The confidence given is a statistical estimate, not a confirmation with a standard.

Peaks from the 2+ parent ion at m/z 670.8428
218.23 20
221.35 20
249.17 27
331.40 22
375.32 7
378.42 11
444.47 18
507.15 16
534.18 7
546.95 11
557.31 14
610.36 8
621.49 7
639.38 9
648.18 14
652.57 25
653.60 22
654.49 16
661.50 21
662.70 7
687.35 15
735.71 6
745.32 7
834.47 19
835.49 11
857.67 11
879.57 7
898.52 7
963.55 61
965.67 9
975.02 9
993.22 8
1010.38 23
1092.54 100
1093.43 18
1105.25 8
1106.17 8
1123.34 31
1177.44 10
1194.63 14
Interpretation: TFEEFNEIIAK, 0.99
Molecular formula: C62H93N13O20; Theoretical neutral mass: 1339.6660 Da; Precursor error: +3.8 ppm; Share of listed intensity explained: 66%; Protein: Thioredoxin domain-containing protein (M408DRAFT_236980, A0A0C2XS09); Protein positions: 54-64; Organism: Serendipita vermifera
Fragment annotation: 218.23 y2; 221.35 a2; 249.17 b2; 331.40 y3; 378.42 b3; 444.47 y4; 507.15 b4; 546.95 y9^2+; 687.35 y6; 834.47 y7; 835.49 y7 13C; 879.57 b7-18; 963.55 y8; 1010.38 b8; 1092.54 y9; 1093.43 y9 13C; 1123.34 b9; 1177.44 b10-17; 1194.63 b10

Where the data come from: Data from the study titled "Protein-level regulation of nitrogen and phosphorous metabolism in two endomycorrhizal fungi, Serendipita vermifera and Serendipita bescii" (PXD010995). Taxonomy: Serendipita vermifera MAFF 305830. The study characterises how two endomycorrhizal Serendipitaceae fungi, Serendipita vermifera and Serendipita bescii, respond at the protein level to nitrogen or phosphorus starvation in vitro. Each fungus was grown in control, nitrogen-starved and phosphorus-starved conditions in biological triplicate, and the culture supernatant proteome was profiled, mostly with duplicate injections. Sample conditions: method: 2D LC-MS/MS, LTQ Orbitrap. The peptides come from proteins digested with trypsin. Fragment tolerance: 0.5 m/z.